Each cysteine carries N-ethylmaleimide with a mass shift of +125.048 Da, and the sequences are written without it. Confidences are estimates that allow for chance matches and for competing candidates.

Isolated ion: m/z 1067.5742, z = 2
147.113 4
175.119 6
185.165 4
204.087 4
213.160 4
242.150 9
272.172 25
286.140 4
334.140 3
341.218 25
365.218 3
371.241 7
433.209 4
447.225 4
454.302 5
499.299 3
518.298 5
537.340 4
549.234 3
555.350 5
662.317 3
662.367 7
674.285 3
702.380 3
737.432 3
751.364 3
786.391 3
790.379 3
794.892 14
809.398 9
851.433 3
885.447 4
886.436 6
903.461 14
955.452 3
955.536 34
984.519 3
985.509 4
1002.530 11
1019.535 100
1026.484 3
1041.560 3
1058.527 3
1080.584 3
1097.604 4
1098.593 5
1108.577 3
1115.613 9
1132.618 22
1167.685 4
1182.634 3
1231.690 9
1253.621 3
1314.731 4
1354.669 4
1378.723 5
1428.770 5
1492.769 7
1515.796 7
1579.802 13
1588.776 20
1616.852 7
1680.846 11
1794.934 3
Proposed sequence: VLQLTSNM[+15.9949]VIPIM[+15.9949]YQVPR
Estimated probability: 99%
Alternatives: none
Elemental formula: C95H160N24O27S2; Calculated mass: 2133.1326 Da
Ions assigned: 175.119: y1 | 185.165: a2 | 213.160: b2 | 242.150: int. LQ | 272.172: y2 | 341.218: b3 | 371.241: y3 | 454.302: b4 | 499.299: y4 | 537.340: b5-18 | 555.350: b5 | 662.367: y5 | 809.398: y6 | 885.447: b8-18 | 886.436: b8-17 | 903.461: b8 | 955.536: y8-64 | 984.519: b9-18 | 985.509: b9-17 | 1002.530: b9 | 1019.535: y8 | 1097.604: b10-18 | 1098.593: b10-17 | 1115.613: b10 | 1132.618: y9 | 1167.685: y10-64 | 1231.690: y10 | 1314.731: y11-64 | 1378.723: y11 | 1428.770: y12-64 | 1492.769: y12 | 1515.796: y13-64 | 1579.802: y13 | 1616.852: y14-64 | 1680.846: y14

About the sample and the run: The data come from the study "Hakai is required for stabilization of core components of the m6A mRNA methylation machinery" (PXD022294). Material from Drosophila melanogaster was analysed. The study asks how the E3 ubiquitin ligase Hakai contributes to the m6A mRNA methyltransferase complex in Drosophila S2R+ cells. Proteome analyses compared Hakai-depleted cells with lacZ dsRNA control cells using SILAC forward and reverse label swaps, and label-free proteomes were acquired for control knockdowns. The sample: strain: S2R+; material: cells; genotype: control knockdown (lacZ dsRNA). Protein digestion was performed with trypsin. Precursors were fragmented using HCD; instrument: Q Exactive Plus.